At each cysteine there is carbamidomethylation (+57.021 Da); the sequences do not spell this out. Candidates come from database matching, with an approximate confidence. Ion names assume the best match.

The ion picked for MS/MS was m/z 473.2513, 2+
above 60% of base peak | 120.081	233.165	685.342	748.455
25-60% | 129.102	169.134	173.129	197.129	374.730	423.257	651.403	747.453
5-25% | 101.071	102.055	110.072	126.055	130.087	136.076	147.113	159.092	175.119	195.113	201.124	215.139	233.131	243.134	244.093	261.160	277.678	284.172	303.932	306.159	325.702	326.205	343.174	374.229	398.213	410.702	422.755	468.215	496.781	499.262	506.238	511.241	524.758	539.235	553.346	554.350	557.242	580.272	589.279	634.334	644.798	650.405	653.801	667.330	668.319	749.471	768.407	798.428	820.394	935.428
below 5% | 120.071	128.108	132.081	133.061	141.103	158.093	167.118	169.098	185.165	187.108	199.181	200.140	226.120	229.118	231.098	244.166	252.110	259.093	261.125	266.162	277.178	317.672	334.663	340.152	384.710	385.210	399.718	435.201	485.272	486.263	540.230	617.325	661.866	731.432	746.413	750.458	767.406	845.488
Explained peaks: immonium H 110.072 | immonium F 120.081 | y1-18 129.102 | y1-17 130.087 | y1 147.113 | immonium W 159.092 | a2 233.165 | b2 261.160 | y2-18 266.162 | y2 284.172 | y5-17^2 334.663 | y5^2 343.174 | y3 398.213 | y6^2 399.718 | y4 499.262 | internal-WTNH 539.235 | y5-18 667.330 | y5-17 668.319 | y5 685.342 | y6 798.428
Likeliest peptide: FIWTNHK [99%]
Calculated mass: 944.4868 Da
Precursor error: +1.3 ppm
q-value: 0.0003
Protein's organism: Mus musculus
Neutral mass: 944.488 Da
Probable co-eluting peptide: LEELDADKAEMR, charge 3, m/z 473.90; its peaks: y1 175.119 | b2 243.134 | y2 306.159 | y3 435.201 | y4 506.238 | y5 634.334 | y8 935.428

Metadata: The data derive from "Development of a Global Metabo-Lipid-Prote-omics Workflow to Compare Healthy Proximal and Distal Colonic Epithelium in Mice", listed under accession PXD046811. The sample analysed here came from Mus musculus. Sample details: genotype: wild type; health: healthy. Cleaved with trypsin. Acquisition: HCD on Q Exactive HF-X.